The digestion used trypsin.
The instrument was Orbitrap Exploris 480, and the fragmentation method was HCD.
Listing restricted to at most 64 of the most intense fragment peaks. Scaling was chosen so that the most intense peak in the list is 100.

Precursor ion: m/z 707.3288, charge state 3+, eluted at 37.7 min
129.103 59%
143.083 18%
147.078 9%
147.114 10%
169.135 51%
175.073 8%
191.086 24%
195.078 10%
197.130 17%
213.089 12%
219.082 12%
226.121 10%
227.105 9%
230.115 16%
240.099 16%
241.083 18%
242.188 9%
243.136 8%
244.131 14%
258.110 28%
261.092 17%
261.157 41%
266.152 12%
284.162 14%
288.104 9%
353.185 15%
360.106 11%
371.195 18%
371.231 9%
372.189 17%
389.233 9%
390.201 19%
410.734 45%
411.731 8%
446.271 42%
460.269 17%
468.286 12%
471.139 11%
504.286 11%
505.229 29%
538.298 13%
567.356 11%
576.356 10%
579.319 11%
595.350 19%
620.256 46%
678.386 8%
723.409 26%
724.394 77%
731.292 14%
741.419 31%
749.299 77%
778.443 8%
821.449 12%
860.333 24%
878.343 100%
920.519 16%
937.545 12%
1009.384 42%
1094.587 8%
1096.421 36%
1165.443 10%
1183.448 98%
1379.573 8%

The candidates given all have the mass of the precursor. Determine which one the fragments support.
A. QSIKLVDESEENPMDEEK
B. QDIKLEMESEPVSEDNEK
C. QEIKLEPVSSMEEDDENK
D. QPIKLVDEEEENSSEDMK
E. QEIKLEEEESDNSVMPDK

The answer is QEIKLEPVSSMEEDDENK, option C.

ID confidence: 0.99
Fragment assignments:
y(1)	147.114
y(2)	261.157
y(3)	390.201
y(4)	505.229
y(5)	620.256
y(6)	749.299
y(7)	878.343
y(8)	1009.384
y(9)	1096.421
y(10)	1183.448
y(12)	1379.573
b(2)	258.110
b(3)	371.195
b(6)	741.419
b(8)	937.545
y(1)-H2O	129.103
y(2)-NH3	244.131
y(3)-H2O	372.189
y(6)-H2O	731.292
y(7)-H2O	860.333
y(10)-H2O	1165.443
b(2)-H2O	240.099
b(2)-NH3	241.083
b(3)-H2O	353.185
b(5)-NH3	595.350
b(6)-H2O	723.409
b(6)-NH3	724.394
b(7)-NH3	821.449
b(7)-H2O^2+	410.734
b(8)-NH3	920.519
b(8)-H2O^2+	460.269
b(10)-NH3	1094.587
a(2)	230.115
internal SS-CO	147.078
internal PV-CO	169.135
internal SS	175.073
internal SM-CO	191.086
internal PV	197.130
internal SM	219.082
internal EP	227.105
internal IK	242.188
internal EI	243.136
internal ME	261.092
internal PVS-H2O	266.152
internal PVS	284.162
internal EDD	360.106
internal EIK	371.231
internal KLEP	468.286